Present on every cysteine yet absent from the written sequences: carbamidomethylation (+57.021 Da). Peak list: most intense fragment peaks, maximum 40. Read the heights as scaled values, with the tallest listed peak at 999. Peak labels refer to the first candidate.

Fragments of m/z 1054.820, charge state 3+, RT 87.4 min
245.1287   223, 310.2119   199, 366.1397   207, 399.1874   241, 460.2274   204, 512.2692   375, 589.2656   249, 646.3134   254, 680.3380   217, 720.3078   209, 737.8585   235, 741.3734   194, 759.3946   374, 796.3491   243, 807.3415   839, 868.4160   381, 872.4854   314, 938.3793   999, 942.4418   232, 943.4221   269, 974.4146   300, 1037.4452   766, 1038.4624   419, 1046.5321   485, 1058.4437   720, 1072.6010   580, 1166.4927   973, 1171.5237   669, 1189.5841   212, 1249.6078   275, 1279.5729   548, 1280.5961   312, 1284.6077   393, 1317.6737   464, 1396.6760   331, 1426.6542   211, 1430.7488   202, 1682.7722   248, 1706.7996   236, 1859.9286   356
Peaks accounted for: 460.2274 is y4, 589.2656 is y5, 720.3078 is y6, 807.3415 is y7, 938.3793 is y8, 1037.4452 is y9, 1166.4927 is y10, 1279.5729 is y11, 1426.6542 is y12, 245.1287 is b2, 680.3380 is b12++, 737.8585 is b13++, 942.4418 is b16++
Matches:
1. FPLYNLGFGHNVDFN(deam)FLEVMSMENNGR | about even, 60%
2. FPLYNLGFGHNVDFNFLEVMSMENNGR at M+1 | less likely, 15%
Either deamidation, or the instrument picked a heavier isotope.

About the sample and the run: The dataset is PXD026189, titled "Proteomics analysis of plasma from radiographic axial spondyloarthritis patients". The sample material stems from Homo sapiens. Protein cleavage by trypsin. The peptides were measured on Q Exactive HF.